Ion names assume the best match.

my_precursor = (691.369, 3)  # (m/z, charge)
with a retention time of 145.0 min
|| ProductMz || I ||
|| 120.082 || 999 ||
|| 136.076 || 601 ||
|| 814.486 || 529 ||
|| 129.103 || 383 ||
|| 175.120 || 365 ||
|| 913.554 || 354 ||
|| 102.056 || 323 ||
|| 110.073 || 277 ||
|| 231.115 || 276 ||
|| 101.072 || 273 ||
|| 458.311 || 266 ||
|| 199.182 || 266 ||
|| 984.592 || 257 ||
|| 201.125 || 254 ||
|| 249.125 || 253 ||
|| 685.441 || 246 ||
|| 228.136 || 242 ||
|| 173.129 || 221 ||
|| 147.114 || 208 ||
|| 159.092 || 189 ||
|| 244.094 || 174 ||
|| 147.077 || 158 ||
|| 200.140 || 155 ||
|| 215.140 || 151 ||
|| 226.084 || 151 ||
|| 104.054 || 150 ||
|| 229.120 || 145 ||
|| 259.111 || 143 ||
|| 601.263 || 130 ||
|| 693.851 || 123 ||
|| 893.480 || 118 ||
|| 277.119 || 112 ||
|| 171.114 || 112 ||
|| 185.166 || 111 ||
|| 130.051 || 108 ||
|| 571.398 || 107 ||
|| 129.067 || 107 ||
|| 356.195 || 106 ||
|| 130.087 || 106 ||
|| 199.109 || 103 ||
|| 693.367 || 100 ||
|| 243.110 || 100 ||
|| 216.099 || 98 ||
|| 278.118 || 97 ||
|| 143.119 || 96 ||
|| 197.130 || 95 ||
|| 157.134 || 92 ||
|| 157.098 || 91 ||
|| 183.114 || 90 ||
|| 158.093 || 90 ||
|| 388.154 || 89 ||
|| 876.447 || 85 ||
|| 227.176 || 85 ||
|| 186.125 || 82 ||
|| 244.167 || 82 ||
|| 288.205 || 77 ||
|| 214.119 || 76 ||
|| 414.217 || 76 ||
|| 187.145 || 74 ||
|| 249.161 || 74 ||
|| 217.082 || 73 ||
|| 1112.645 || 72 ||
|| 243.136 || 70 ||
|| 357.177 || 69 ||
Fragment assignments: {"175.12": "y1 +R", "288.21": "y2 +I", "458.31": "y4 +GL", "571.40": "y5 +L", "685.44": "y6 +N", "814.49": "y7 +E", "913.55": "y8 +V", "984.59": "y9 +A", "1112.65": "y10 +Q", "277.12": "b2 +EF", "158.09": "y1-NH3", "259.11": "b2-H2O", "388.15": "b3-H2O", "601.26": "b5-H2O", "102.06": "a1", "249.13": "a2", "356.20": "internal LNQ", "357.18": "internal ENL", "101.07": "imm. Q", "120.08": "imm. F"}
Top candidate: EFENVNLNQAVENLGLIR
Match probability: 99%
Mods: none
Molecular formula: C90H146N26O30
Theoretical neutral mass: 2071.0698 Da
Share of listed intensity explained: 43%
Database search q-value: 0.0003
Measured neutral mass: 2071.085 Da

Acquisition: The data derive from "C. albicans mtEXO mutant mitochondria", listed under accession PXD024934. The sample was sourced from Candida albicans. Recorded for this sample: material: isolated mitochondria; extract: FASP trypsin digest. The protease used was trypsin. Instrument = LTQ Orbitrap Elite; fragmentation = HCD.